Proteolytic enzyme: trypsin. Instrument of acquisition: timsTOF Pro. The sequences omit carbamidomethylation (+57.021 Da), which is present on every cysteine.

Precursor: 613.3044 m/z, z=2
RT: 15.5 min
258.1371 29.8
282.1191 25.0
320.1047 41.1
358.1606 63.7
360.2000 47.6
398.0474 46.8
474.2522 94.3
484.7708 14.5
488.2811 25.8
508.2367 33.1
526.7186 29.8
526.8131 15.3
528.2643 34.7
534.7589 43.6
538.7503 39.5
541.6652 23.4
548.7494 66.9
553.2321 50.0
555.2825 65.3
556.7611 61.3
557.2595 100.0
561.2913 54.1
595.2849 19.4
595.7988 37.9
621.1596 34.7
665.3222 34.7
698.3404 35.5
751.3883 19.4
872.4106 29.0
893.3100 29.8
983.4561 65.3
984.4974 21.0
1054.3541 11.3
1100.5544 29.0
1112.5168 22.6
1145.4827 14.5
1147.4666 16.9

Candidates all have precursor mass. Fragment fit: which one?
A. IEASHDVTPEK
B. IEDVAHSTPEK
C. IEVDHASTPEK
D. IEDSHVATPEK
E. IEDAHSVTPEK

Best fit: B
Matched b and y ions by option: 3 for A, 8 for B, 5 for C, 4 for D and 4 for E.

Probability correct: 99%
Identified fragments: 474.2522 y4, 561.2913 y5 +S, 698.3404 y6 +H, 1112.5168 y10, 556.7611 y10^2, 358.1606 b3 +IED, 528.2643 b5 +VA, 665.3222 b6 +H